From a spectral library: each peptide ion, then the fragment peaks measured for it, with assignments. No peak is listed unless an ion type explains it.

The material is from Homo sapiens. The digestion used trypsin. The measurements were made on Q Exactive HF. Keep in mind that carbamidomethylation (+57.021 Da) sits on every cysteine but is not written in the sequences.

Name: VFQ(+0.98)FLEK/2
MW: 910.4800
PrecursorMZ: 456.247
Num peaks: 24
72.081 100 imm V
84.045 14 imm E-H2O
84.081 8 imm K-NH3
86.097 38 imm L/I
102.055 14 imm E
120.081 69 imm F
129.102 17 y(1)-H2O
130.086 4 y(1)-NH3
147.113 13 y(1)
215.139 5 LE-CO internal
219.149 61 a(2)
243.134 5 LE internal
247.145 11 b(2)
249.123 6 FQ(+0.98)-CO internal
258.145 11 y(2)-H2O
261.159 3 FL internal
276.157 14 y(2)
277.118 19 FQ(+0.98) internal
389.240 12 y(3)
424.186 9 FQ(+0.98)F internal
536.308 16 y(4)
647.337 6 y(5)-H2O
665.351 21 y(5)
812.419 9 y(6)
How sure: 99%

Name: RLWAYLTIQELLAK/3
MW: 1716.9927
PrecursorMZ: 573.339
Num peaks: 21
129.102 49 y(1)-H2O
130.086 22 y(1)-NH3
136.076 100 imm Y
147.112 49 y(1)
159.092 95 imm W
187.145 36 LT-CO internal
201.124 23 y(2)-NH3
215.140 25 LT internal
218.151 14 y(2)
242.149 83 IQ internal
371.191 25 IQE internal
527.310 72 b(4)
684.394 34 y(6)-NH3
690.372 98 b(5)
701.425 55 y(6)
775.461 24 a(6)
803.455 36 b(6)
814.501 29 y(7)
886.479 47 b(7)-H2O
904.504 31 b(7)
915.546 35 y(8)
How sure: 99%

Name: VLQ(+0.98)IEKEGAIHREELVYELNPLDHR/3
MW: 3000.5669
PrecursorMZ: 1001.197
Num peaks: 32
213.160 20 b(2)
312.177 100 y(2)
342.202 31 b(3)
455.286 7 b(4)
584.331 6 b(5)
637.341 17 y(5)
751.382 14 y(6)
817.435 10 b(14)++
841.469 9 b(7)
864.470 14 y(7)
873.977 8 b(15)++
874.474 11 b(15)++ isotope
923.507 16 b(16)++
930.485 8 y(23)+++
960.494 8 y(15)++
993.504 13 y(8)
995.194 7 precursor-H2O+++
995.525 19 precursor-NH3+++
1005.039 7 b(17)++
1069.558 14 b(18)++
1081.063 25 y(18)++
1126.104 8 b(19)++
1145.585 20 y(19)++
1156.572 22 y(9)
1183.133 12 b(20)++
1209.638 16 y(20)++
1255.637 7 y(10)
1265.649 7 y(21)-NH3++
1274.156 20 y(21)++
1330.716 7 y(22)++
1345.699 31 b(23)++
1395.229 11 y(23)++
How sure: 99%

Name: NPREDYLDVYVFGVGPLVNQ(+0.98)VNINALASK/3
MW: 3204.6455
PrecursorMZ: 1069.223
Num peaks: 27
234.145 20 y(2)
268.165 16 GPL internal
305.181 22 y(3)
489.302 14 y(5)
551.761 15 b(9)++
603.348 18 y(6)
633.292 27 b(10)++
682.824 16 b(11)++
741.421 24 y(14)++
769.930 14 y(15)++
830.472 28 y(8)
929.536 26 y(9)
1003.442 62 b(8)
1058.585 20 y(10)
1102.512 73 b(9)
1172.625 100 y(11)
1265.578 56 b(10)
1271.697 40 y(12)
1364.645 52 b(11)
1481.833 67 y(14)
1511.721 30 b(12)
1538.853 87 y(15)
1568.741 31 b(13)
1639.801 23 a(14)
1667.802 58 b(14)
1694.955 19 y(17)
1724.835 52 b(15)
How sure: 90%
Also possible: NPREDYLDVYVFGVGPLVN(+0.98)QVNINALASK, 5%